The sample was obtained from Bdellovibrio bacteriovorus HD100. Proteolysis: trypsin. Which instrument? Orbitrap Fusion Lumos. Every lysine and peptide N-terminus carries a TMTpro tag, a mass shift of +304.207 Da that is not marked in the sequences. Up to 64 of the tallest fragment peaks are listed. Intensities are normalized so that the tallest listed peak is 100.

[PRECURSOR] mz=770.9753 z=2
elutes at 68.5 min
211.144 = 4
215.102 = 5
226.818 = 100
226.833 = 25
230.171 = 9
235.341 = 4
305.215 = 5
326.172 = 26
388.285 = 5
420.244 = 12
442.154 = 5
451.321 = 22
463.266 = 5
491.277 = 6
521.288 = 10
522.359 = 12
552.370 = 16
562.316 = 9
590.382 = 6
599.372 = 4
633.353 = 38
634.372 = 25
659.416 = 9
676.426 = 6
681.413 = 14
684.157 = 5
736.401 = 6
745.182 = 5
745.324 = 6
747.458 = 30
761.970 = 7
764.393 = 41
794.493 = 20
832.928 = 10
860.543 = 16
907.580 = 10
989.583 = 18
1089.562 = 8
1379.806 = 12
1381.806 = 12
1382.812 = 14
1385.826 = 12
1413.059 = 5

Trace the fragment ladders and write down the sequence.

The precursor has m/z 770.9753 and charge 2+, which gives a neutral mass of 1539.936 Da.

y-ion series, C-terminus onward, starting at 19.018 (water plus a proton):
y1 451.321: +432.303 = K(+304.21)
y2 552.370: +101.049 = T
y3 681.413: +129.043 = E
y4 794.493: +113.080 = L/I
y5 907.580: +113.087 = L/I
Gap from the last y ion to MH+: 633.36 = a stretch of undetermined residues

b series, read from the N-terminus, starting from a proton (1.007):
b1 420.244: +419.237 = D with the terminal +304.21
b2 521.288: +101.044 = T
b3 634.372: +113.084 = L/I
b4 747.458: +113.086 = L/I
b5 860.543: +113.085 = L/I
b6 989.583: +129.040 = E
Gap between the last b ion and the whole peptide (MH+, less water): 533.35 = a gap consistent with K(+304.21) + T

Spectrum assigned to DTLILETK (calc. 1539.937 Da). The steps do not tell L from I, so the letters chosen there are not shown by the ladders.

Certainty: high, 90%
Other possibilities: DTIILETK (very low, 5%)
Assignments for the leading candidate: {"whole tag": 305.22, "b1": 420.24, "y1": 451.32, "b2": 521.29, "y2": 552.37, "b3": 634.37, "y3": 681.41, "b4": 747.46, "p-H2O++": 761.97, "y4": 794.49, "b5": 860.54, "y5": 907.58, "b6": 989.58}